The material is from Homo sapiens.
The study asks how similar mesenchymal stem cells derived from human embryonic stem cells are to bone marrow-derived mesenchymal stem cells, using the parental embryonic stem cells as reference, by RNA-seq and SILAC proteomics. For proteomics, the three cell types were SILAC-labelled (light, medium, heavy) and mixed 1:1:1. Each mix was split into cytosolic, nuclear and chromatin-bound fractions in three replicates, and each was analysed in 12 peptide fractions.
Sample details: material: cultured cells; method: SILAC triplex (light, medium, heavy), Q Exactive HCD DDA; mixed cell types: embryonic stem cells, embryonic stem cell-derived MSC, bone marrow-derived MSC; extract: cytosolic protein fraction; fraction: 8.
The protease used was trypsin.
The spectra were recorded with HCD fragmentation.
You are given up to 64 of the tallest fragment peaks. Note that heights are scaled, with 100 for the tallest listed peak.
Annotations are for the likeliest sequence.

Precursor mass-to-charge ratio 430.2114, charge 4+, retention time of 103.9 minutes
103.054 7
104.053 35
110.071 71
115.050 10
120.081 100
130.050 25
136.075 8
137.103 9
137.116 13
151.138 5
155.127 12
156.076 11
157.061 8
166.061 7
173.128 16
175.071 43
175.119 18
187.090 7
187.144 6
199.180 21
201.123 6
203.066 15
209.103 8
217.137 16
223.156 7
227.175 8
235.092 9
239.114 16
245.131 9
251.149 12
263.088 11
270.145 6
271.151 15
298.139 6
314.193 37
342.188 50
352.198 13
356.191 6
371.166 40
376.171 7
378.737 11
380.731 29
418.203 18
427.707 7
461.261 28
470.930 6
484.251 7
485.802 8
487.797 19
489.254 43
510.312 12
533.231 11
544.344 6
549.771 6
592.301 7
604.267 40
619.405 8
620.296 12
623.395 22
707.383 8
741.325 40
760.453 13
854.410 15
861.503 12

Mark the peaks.
* 175.119 = y(1) +R
* 418.203 = y(3) +QD
* 533.231 = y(4) +D
* 604.267 = y(5) +A
* 741.325 = y(6) +H
* 371.166 = y(6) 2+
* 854.410 = y(7) +I
* 427.707 = y(7) 2+
* 484.251 = y(8) 2+ +L
* 549.771 = y(9) 2+ +M
* 271.151 = b(2) +RN
* 342.188 = b(3) +A
* 489.254 = b(4) +F
* 245.131 = b(4) 2+
* 620.296 = b(5) +M
* 376.171 = b(6) 2+ +M
* 314.193 = a(3)
* 461.261 = a(4)
* 592.301 = a(5)
* 199.180 = internal LI-CO
* 209.103 = internal HA
* 223.156 = internal IH-CO
* 227.175 = internal LI
* 235.092 = internal MM-CO
* 251.149 = internal IH
* 263.088 = internal MM
* 104.053 = Imm-M
* 110.071 = Imm-H
* 120.081 = Imm-F

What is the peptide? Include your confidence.
#1 RNAFMMLIHADQDR - 0.99

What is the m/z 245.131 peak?
m/z 245.131, ion b(4) 2+, the first 4 residues (RNAF), charge 2+.

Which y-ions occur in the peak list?
y1, y3, y4, y5, y6, y7, y8 and y9.

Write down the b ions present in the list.
b2, b3, b4, b5 and b6.

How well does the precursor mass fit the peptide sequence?
Error in ppm: -1.4 (calculated m/z 430.2120).